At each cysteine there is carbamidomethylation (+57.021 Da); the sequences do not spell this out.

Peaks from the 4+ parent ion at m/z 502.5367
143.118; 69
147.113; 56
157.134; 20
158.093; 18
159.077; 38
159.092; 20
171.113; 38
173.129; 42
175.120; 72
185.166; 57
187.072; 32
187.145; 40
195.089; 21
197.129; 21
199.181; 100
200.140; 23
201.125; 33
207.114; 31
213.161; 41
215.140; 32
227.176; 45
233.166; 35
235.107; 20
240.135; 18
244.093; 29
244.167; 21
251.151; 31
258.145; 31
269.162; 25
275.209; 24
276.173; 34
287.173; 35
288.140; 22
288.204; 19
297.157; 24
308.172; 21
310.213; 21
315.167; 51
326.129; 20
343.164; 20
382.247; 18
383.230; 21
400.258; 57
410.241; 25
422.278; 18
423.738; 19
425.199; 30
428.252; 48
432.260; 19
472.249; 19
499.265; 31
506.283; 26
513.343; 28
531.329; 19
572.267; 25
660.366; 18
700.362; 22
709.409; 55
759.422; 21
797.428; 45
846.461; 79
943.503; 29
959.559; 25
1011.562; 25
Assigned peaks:
  147.113 y(1)
  199.181 a(2)
  227.176 b(2)
  240.135 internal-LGS-18
  258.145 internal-LGS
  275.209 y(2)
  288.140 internal-GMV
  308.172 internal-LHG
  315.167 internal-LGSG
  326.129 internal-HGM
  400.258 a(5)
  410.241 b(5)-18
  422.278 y(3)
  423.738 y(7)(2+)
  425.199 internal-HGMV
  428.252 b(5)
  506.283 internal-MVFK
  660.366 y(12)(2+)
  709.409 y(6)
  846.461 y(7)
  959.559 y(8)
Sequence: ILGSGIFSSSVLHGMVFKK [99%]
Modifications: none; Molecular formula: C93H151N23O24S; Theoretical neutral mass: 2006.1023 Da; Precursor error: +7.7 ppm; Share of listed intensity explained: 38%; Bond coverage: 9 of 18; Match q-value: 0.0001; Measured neutral mass: 2006.118 Da; Residues the ladder does not order: G3-G5, I6-F7, S8-V11, G14-V16

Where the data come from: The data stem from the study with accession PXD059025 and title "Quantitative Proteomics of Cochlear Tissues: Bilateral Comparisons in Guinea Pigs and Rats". Species in the dataset: Rattus norvegicus and Cavia porcellus. Whole cochlear tissue from healthy guinea pigs and rats was profiled by label-free proteomics to build a cochlear proteome for each species and to compare protein expression between left and right ears. Proteins were separated by SDS-PAGE and gel slices analysed separately; only a subset of gel-slice runs from one animal per species is present here. Sample conditions: run type: fraction series; material: cochlea (whole tissue); health: healthy; extract: SDS-PAGE in-gel trypsin digest; fraction: gel slice 4. Proteins were digested with trypsin. Fragmentation was carried out by HCD, with Q Exactive as the instrument.